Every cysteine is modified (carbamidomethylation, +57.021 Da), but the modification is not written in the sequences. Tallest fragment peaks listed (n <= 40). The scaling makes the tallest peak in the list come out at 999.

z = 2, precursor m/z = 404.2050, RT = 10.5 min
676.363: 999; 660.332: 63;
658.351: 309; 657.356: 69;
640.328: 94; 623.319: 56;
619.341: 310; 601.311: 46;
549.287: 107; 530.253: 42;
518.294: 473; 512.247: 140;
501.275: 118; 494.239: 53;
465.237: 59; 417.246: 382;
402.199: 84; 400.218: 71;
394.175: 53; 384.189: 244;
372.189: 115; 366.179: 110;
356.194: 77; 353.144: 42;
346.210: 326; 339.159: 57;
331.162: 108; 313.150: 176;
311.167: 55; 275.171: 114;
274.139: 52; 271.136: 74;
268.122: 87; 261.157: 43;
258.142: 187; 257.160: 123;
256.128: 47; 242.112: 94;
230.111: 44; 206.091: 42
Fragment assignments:
256.128,TTA-H2O internal
257.160,y2-H2O
258.142,y2-NH3
274.139,TTA internal
275.171,y2
331.162,GTTA internal
346.210,y3
372.189,TAAQ internal
400.218,y4-NH3
417.246,y4
518.294,y5
619.341,y6
658.351,y7-H2O
676.363,y7
Candidates, best first:
  MGTTAAQK | 0.99
Monoisotopic mass: 806.3956 Da; Intensity explained: 63%; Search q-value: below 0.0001; Protein's organism: Caulobacter vibrioides; Precursor neutral mass: 806.395 Da; Stretches of unproven order: Q7-K8

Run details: The sample was obtained from Caulobacter vibrioides NA1000. Conditions of this sample: strain: NA1000; material: whole cells. The enzyme used for digestion was trypsin. Instrument for these spectra: timsTOF Pro.